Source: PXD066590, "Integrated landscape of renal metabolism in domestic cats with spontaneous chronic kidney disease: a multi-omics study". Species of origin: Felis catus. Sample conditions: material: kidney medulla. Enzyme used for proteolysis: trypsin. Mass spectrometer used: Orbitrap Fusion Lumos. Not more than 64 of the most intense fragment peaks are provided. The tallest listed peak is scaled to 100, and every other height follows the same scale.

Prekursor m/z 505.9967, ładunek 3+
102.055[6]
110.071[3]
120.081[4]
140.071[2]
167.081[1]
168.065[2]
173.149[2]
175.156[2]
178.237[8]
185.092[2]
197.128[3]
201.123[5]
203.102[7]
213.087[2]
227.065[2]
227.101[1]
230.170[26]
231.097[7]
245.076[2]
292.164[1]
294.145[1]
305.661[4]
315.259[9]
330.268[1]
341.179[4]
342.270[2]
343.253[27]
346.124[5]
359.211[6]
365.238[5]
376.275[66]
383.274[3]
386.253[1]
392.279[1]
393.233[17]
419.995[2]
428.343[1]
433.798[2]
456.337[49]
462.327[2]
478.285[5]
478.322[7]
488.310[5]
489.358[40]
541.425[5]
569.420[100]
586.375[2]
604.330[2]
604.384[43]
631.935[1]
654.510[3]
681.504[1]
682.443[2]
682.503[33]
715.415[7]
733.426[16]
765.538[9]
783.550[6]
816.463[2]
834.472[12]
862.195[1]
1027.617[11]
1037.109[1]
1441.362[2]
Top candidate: (+229.16)-ILLITEDLK(+229.16)
Confidence: 0.99
Other candidates: none
Elemental formula: C65[13C]8H128N12[15N]2O19 | Intensity explained: 81% | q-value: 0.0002 | Protein: Peptidyl-prolyl cis-trans isomerase D (PPID, G3XEW7) | Position in protein: 219-227 | Protein's organism: Felis catus | Order taken from the database: none
Peak identities: 102.055 E immonium; 203.102 int. TE-CO; 213.087 int. TE-H2O; 227.065 int. ED-H2O; 230.170 intact tag; 231.097 int. TE; 245.076 int. ED; 315.259 a1; 343.253 b1; 346.124 int. TED; 376.275 y1; 428.343 a2; 456.337 b2; 489.358 y2; 541.425 a3; 569.420 b3; 586.375 y3-H2O; 604.384 y3; 654.510 a4; 682.503 b4; 715.415 y4-H2O; 733.426 y4; 765.538 b5-H2O; 783.550 b5; 816.463 y5-H2O; 834.472 y5; 1027.617 b7